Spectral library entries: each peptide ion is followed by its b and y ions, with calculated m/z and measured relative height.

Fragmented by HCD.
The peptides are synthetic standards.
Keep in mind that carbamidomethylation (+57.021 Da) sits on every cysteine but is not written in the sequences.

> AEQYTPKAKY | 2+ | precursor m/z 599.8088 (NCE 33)
182.081 : 35.40 y1
201.087 : 53.86 b2
303.684 : 4.35 y5^2
310.176 : 19.89 y2
329.146 : 48.36 b3
354.208 : 4.16 y6^2
381.213 : 15.87 y3
492.209 : 6.58 b4
499.769 : 12.83 y8^2
509.308 : 9.44 y4
564.290 : 6.23 y9^2
593.257 : 5.12 b5
606.361 : 100.00 y5
707.409 : 52.69 y6
870.472 : 44.75 y7
889.441 : 6.20 b8
998.531 : 19.42 y8

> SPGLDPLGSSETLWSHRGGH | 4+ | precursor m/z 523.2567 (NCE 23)
156.077 : 1.23 y1
185.092 : 2.71 b2
213.098 : 0.25 y2
242.114 : 1.09 b3
270.120 : 0.76 y3
282.143 : 0.35 y5^2
317.163 : 0.27 y8^3
325.660 : 1.22 y6^2
350.846 : 1.54 y9^3
355.198 : 1.90 b4
393.860 : 0.27 y10^3
418.699 : 6.00 y7^2
422.871 : 4.36 y11^3
426.221 : 1.12 y4
451.881 : 6.28 y12^3
470.225 : 20.25 b5
470.888 : 6.34 y13^3
475.241 : 5.45 y8^2
508.583 : 0.52 y14^3
525.765 : 16.70 y9^2
540.934 : 6.17 y15^3
563.280 : 1.85 y5
567.277 : 37.55 b6
579.276 : 2.01 y16^3
590.286 : 13.93 y10^2
633.802 : 21.40 y11^2
650.312 : 4.43 y6
677.318 : 17.26 y12^2
680.361 : 7.07 b7
705.829 : 100.00 y13^2
737.383 : 8.09 b8
762.371 : 3.28 y14^2
810.898 : 2.97 y15^2
824.415 : 2.79 b9
836.391 : 3.07 y7
868.411 : 1.32 y16^2
911.447 : 1.22 b10
949.475 : 0.57 y8
1040.490 : 0.65 b11
1050.523 : 0.40 y9
1141.537 : 0.40 b12

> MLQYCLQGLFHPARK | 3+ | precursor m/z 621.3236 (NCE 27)
147.113 : 3.02 y1
245.132 : 20.26 b2
304.685 : 0.96 y5^2
373.190 : 18.09 b3
463.272 : 10.57 y8^2
471.304 : 20.52 y4
527.301 : 10.25 y9^2
536.254 : 1.63 b4
583.843 : 15.33 y10^2
608.363 : 6.78 y5
663.859 : 43.19 y11^2
745.390 : 100.00 y12^2
755.431 : 7.35 y6
809.420 : 74.61 y13^2
865.962 : 16.16 y14^2
925.537 : 6.38 y8
1053.595 : 2.85 y9
1166.679 : 1.63 y10

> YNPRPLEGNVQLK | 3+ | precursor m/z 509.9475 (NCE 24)
147.113 : 0.79 y1
244.166 : 0.09 y4^2
260.197 : 0.91 y2
266.137 : 0.26 b4^2
278.114 : 15.42 b2
301.187 : 0.14 y5^2
314.664 : 0.10 b5^2
329.698 : 0.37 y6^2
371.206 : 0.18 b6^2
388.255 : 0.68 y3
394.219 : 0.12 y7^2
435.727 : 0.27 b7^2
487.324 : 0.65 y4
499.287 : 0.48 y9^2
521.259 : 0.13 b9^2
531.267 : 0.22 b4
570.793 : 0.09 b10^2
577.338 : 0.76 y10^2
601.367 : 0.56 y5
625.864 : 100.00 y11^2
634.823 : 0.07 b11^2
658.388 : 2.39 y6
682.886 : 9.46 y12^2
691.365 : 0.07 b12^2
741.404 : 0.13 b6
787.431 : 0.64 y7
870.447 : 0.13 b7
900.515 : 0.06 y8
927.468 : 0.04 b8
997.568 : 0.52 y9
1041.511 : 0.06 b9
1140.580 : 0.03 b10

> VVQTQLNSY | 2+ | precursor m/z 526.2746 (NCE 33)
182.081 : 100.00 y1
199.144 : 25.49 b2
269.113 : 46.53 y2
327.203 : 17.05 b3
383.156 : 2.24 y3
428.250 : 8.87 b4
556.309 : 12.74 b5
669.393 : 11.91 b6
870.468 : 2.90 b8

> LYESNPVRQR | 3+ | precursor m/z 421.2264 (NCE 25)
175.119 : 1.17 y1
277.155 : 4.36 b2
279.677 : 0.05 y4^2
303.178 : 0.39 y2
328.204 : 1.38 y5^2
385.225 : 1.02 y6^2
406.197 : 0.26 b3
428.741 : 16.32 y7^2
459.279 : 0.06 y3
493.262 : 100.00 y8^2
574.794 : 77.73 y9^2
655.400 : 0.35 y5
769.443 : 0.07 y6
856.475 : 0.07 y7